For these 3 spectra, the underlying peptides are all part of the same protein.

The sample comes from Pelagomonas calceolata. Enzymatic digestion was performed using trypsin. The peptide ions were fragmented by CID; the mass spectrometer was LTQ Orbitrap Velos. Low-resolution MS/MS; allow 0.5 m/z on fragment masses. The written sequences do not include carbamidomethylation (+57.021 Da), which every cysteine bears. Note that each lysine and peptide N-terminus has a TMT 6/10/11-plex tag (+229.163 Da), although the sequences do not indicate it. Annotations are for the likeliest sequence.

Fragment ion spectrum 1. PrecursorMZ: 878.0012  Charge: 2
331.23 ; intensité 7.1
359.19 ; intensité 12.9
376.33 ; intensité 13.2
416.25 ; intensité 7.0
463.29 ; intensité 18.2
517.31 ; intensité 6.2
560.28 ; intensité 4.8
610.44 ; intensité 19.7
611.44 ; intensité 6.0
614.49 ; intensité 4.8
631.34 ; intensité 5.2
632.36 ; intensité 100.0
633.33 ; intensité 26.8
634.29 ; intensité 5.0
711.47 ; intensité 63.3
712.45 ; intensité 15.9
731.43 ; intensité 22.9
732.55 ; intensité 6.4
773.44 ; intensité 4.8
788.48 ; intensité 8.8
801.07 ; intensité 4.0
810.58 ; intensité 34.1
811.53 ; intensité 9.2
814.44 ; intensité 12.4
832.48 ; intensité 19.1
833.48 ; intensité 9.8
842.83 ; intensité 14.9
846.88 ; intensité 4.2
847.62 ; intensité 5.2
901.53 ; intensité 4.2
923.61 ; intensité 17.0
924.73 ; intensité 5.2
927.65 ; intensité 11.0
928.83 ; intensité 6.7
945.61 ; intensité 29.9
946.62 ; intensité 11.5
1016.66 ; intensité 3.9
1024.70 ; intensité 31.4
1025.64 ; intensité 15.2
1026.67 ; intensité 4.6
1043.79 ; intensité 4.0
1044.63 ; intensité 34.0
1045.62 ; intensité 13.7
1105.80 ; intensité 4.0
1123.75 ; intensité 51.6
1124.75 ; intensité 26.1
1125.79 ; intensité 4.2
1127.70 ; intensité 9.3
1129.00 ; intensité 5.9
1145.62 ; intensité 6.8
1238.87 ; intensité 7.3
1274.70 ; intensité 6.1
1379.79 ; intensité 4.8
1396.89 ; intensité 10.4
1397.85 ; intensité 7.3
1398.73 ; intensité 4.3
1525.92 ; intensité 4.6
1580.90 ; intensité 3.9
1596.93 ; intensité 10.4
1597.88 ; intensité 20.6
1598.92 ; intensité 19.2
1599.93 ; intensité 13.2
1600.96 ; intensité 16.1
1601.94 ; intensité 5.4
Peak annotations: a1 at 331.23 | b1 at 359.19 | y1 at 376.33 | b2 at 416.25 | y2 at 463.29 | b3 at 517.31 | y3 at 610.44 | y3 isotope at 611.44 | b4-H2O at 614.49 | b4 at 632.36 | b4 isotope at 633.33 | y4 at 711.47 | y4 isotope at 712.45 | b5 at 731.43 | b5 isotope at 732.55 | y5 at 810.58 | y5 isotope at 811.53 | b6-H2O at 814.44 | b6 at 832.48 | b6 isotope at 833.48 | y6 at 923.61 | y6 isotope at 924.73 | b7-H2O at 927.65 | b7-H2O isotope at 928.83 | b7 at 945.61 | b7 isotope at 946.62 | a8 at 1016.66 | y7 at 1024.70 | y7 isotope at 1025.64 | b8 at 1044.63 | b8 isotope at 1045.62 | y8-H2O at 1105.80 | y8 at 1123.75 | y8 isotope at 1124.75 | b9-H2O at 1127.70 | b9 at 1145.62 | y9 at 1238.87 | b10-H2O at 1274.70 | y11 at 1396.89 | y11 isotope at 1397.85
Sequences that fit:
- EGTDVTLVTFSK (prob. 0.99)

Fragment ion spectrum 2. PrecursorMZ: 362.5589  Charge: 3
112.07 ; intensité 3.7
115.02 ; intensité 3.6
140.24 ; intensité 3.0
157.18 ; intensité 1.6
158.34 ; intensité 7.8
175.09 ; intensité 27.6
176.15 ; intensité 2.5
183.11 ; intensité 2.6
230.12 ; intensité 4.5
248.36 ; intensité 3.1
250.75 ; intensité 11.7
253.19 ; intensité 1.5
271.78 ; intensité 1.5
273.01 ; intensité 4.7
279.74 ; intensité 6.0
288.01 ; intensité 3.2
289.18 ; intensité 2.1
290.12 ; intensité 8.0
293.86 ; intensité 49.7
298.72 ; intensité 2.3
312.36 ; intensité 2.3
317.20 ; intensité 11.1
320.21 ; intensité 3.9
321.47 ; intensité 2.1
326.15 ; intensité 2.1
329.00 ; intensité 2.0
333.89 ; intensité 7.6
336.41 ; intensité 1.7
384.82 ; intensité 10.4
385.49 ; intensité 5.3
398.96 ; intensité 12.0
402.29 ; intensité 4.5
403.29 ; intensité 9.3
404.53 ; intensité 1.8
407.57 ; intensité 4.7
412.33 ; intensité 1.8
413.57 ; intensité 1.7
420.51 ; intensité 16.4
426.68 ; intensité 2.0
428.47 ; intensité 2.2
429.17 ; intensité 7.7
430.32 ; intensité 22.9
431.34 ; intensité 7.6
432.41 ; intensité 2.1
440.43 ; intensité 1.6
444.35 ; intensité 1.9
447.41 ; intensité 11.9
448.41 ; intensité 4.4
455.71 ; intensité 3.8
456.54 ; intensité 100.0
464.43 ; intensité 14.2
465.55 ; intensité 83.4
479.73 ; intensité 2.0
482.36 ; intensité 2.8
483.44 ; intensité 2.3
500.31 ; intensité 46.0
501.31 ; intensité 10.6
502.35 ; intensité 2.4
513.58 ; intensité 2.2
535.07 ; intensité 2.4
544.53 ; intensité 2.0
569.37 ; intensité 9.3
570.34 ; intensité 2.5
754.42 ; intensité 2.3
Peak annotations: y1 at 175.09 | y4 2+ at 250.75 | y2 at 290.12 | b3 2+ at 293.86 | b1 at 317.20 | b5 2+ at 398.96 | a2 at 402.29 | y3 at 403.29 | b2 at 430.32 | b2 isotope at 431.34 | b6-H2O 2+ at 447.41 | b6 2+ at 456.54 | y4 at 500.31 | y4 isotope at 501.31 | b3-NH3 at 569.37 | b3-NH3 isotope at 570.34
Sequences that fit:
- SLRPLDR (prob. 0.99)

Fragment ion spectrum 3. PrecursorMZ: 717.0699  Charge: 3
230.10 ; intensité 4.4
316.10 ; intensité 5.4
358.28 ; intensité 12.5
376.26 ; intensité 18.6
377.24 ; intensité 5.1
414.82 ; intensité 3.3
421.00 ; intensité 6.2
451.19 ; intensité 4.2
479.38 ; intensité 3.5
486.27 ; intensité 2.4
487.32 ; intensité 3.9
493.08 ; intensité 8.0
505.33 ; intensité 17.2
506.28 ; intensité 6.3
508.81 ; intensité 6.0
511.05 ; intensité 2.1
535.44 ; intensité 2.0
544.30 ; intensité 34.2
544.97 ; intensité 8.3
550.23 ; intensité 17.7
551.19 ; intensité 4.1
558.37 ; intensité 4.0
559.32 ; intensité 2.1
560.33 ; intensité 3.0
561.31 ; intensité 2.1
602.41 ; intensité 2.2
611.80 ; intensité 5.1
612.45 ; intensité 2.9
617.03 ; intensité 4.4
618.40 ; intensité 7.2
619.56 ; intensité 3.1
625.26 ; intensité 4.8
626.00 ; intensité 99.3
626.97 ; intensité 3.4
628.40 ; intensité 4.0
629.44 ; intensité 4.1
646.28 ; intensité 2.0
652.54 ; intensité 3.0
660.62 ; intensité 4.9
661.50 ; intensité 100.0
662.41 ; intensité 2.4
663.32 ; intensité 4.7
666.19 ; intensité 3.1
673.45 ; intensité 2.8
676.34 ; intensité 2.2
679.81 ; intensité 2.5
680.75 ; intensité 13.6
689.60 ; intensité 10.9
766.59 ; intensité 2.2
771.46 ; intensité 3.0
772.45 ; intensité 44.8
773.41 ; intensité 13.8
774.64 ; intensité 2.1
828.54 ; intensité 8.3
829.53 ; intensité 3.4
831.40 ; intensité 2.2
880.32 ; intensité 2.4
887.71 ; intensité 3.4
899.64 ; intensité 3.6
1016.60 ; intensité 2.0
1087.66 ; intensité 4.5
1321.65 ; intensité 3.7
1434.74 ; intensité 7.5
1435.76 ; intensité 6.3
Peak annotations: y1-H2O or y4 2+ at 358.28 | y1 at 376.26 | y1 isotope at 377.24 | y5 2+ at 414.82 | y2 at 505.33 | y2 isotope at 506.28 | b8 2+ at 508.81 | b9 2+ at 544.30 | b4 at 558.37 | y3 at 618.40 | y3 isotope at 619.56 | b10 2+ at 626.00 | b11 2+ at 661.50 | b5 at 673.45 | y10-H2O 2+ or y10-NH3 2+ at 680.75 | y10 2+ at 689.60 | b13 2+ at 766.59 | b6 at 772.45 | b6 isotope at 773.41 | y5 at 828.54 | y5 isotope at 829.53 | y6 at 899.64 | b8 at 1016.60 | b9 at 1087.66 | b11 at 1321.65 | b12 at 1434.74 | b12 isotope at 1435.76
Sequences that fit:
- VTGADVPM[+15.9949]AYAIPLEK (prob. 0.99)

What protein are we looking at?
Pyruvate dehydrogenase E1 component subunit beta (PCAL00307_LOCUS6309, A0A7S4E516).

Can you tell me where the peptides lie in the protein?
EGTDVTLVTFSK (229-240), SLRPLDR (266-272), VTGADVPMAYAIPLEK (321-336).

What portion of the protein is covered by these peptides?
In residues: 35 of 361, or 10%.